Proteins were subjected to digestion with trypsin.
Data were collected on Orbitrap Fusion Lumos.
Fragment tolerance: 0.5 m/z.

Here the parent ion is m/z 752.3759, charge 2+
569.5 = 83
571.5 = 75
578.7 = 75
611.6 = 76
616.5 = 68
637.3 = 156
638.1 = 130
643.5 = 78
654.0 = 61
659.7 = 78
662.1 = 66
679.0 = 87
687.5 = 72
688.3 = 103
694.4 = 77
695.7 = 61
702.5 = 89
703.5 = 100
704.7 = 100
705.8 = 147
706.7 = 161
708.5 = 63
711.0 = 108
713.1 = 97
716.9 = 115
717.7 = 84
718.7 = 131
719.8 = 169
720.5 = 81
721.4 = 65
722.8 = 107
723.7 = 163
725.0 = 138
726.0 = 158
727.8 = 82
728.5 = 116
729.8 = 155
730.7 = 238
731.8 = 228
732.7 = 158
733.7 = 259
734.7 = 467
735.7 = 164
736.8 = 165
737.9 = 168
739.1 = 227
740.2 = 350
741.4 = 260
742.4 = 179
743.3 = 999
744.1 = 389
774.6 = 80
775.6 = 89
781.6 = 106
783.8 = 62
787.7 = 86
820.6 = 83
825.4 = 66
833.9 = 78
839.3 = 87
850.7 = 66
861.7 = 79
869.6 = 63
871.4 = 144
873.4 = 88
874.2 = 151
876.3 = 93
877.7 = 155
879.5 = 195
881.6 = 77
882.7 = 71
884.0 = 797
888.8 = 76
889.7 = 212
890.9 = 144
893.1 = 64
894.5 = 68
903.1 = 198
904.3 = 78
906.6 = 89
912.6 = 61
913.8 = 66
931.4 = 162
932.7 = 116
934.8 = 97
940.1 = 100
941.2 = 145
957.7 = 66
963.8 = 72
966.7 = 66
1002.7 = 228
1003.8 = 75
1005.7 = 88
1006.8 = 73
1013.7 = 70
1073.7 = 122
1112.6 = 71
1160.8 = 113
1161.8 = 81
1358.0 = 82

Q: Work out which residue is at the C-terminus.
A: It is lysine (K).

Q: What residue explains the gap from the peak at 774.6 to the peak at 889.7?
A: The separation is 115.1, consistent with aspartate (D) at residue mass 115.0.

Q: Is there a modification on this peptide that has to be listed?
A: Nope.

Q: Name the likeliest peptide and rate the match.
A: ETLSAIDSAHNAFK [confident]

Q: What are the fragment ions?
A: 616.5 y5, 687.5 y6, 774.6 y7, 889.7 y8, 1002.7 y9, 1073.7 y10, 1160.8 y11, 688.3 y13++, 730.7 b7, 888.8 b9, 1358.0 b13 or y13-NH3, 743.3 p-H2O++, 890.9 y8 13C, 1003.8 y9 13C, 1161.8 y11 13C

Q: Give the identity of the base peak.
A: mz=743.3; ion=p-H2O++; description=the whole peptide after loss of water

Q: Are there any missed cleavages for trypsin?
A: No, none.

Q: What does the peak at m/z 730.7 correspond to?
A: m/z 730.7 is b7: the first 7 residues (ETLSAID), charge 1+.